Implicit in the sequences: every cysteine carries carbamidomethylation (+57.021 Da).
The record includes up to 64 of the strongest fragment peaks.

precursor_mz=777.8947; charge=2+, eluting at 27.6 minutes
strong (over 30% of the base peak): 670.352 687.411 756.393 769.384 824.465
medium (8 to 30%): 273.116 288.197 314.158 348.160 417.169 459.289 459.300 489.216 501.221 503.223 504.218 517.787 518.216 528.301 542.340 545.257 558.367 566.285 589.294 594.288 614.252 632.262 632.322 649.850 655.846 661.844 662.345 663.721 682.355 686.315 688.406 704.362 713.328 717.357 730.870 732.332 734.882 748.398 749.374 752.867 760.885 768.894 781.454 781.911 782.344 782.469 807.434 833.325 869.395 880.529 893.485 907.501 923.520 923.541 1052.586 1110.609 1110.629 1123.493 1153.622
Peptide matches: {"NTWTEVHEVK[Carbamyl]LR": "90%"}
Mods: carbamylation on K10
Chemical formula: C68H107N21O21
Mass error: -13.0 ppm
Backbone bonds with an ion: 9 of 11
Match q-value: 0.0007
Observed mass: 1553.775 Da
Stretches of unproven order: N1-T2, L11-R12
Fragment assignments:
ion	m/z
y2	288.197
y3	459.300
b4	503.223
y8-H2O^2	517.787
y4	558.367
b5-H2O	614.252
b5	632.262
y10-NH3^2	661.844
y10^2	670.352
y5	687.411
b6-H2O	713.328
prec-H2O^2	768.894
prec-NH3^2	769.384
y6-NH3	807.434
y6	824.465
y7	923.541
y8	1052.586
y9	1153.622

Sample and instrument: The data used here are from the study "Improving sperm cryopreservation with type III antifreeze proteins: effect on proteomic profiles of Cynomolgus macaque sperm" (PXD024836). Sample details: organism: Macaca fascicularis; material: sperm. Proteins were digested with trypsin. Spectrometer: timsTOF Pro.